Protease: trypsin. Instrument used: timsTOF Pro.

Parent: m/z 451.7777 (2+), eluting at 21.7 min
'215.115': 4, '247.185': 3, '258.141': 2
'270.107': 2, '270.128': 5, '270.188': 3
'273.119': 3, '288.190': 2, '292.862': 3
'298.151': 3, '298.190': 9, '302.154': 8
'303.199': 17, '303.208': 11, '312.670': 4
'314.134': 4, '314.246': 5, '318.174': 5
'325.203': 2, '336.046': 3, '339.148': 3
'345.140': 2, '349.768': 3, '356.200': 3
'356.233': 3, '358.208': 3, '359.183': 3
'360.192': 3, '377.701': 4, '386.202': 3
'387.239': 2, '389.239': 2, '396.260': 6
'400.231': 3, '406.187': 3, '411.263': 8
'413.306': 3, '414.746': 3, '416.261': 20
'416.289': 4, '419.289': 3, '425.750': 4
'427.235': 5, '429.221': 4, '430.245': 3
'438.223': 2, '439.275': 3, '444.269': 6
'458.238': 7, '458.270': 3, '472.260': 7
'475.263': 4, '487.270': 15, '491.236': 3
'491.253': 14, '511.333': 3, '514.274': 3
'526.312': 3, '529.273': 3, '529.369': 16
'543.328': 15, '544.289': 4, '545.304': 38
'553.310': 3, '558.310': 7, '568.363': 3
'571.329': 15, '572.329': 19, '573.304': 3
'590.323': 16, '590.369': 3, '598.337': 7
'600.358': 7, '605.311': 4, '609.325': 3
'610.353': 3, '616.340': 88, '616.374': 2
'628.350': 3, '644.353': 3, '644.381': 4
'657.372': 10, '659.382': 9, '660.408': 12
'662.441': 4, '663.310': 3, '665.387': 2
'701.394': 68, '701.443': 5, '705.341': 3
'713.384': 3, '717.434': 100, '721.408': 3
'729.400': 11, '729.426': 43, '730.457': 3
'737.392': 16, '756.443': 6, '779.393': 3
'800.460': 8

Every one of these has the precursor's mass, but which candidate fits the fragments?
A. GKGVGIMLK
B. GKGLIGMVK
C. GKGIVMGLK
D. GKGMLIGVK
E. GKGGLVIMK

GKGMLIGVK, labeled D. A count of matched b and y ions gives 3 for A, 5 for B, 4 for C, 9 for D and 3 for E.

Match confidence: 0.99
Fragment ions:
717.434	y7+
303.199	y3+
529.369	y5+
487.270	b5+
660.408	y6+
657.372	b7+
302.154	int. GML
600.358	b6+
756.443	b8+
416.289	y4+
414.746	y8-NH3++
430.245	int. KGML